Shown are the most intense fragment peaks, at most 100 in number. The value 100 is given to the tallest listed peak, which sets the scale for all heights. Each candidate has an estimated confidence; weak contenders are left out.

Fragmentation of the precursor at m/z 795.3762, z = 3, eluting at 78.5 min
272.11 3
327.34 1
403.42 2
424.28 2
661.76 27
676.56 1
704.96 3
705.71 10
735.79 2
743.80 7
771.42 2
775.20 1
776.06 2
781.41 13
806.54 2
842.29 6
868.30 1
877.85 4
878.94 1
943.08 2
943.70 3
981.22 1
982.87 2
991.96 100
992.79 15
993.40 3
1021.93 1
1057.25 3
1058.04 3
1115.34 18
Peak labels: b2 at 272.11; b3 at 403.42; y4 at 424.28; y19(3+) at 661.76; b13(2+) at 705.71; y13(2+) at 735.79; y21(3+) at 743.80; y15(2+) at 806.54; y16(2+) at 842.29; y17(2+) at 877.85; y19(2+) at 991.96; y20(2+) at 1057.25
Best candidate: (+43.01)-IDMPMAAAAHEVESVLHDGGYK (tentative)
Neutral mass: 2383.107 Da

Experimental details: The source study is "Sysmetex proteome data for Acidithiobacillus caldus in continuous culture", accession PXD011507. Sample: Acidithiobacillus caldus. Sample details: strain: DSM 8584; genome: GCF_000175575.2; setting: axenic continuous culture, 38 °C; medium: Mackintosh basal salt medium with 5 mM potassium tetrathionate, pH 2.0. Proteins were subjected to digestion with trypsin. Instrument used: LTQ Orbitrap Elite. Fragmentation used: CID. Expect fragment mass errors of up to 0.5 m/z.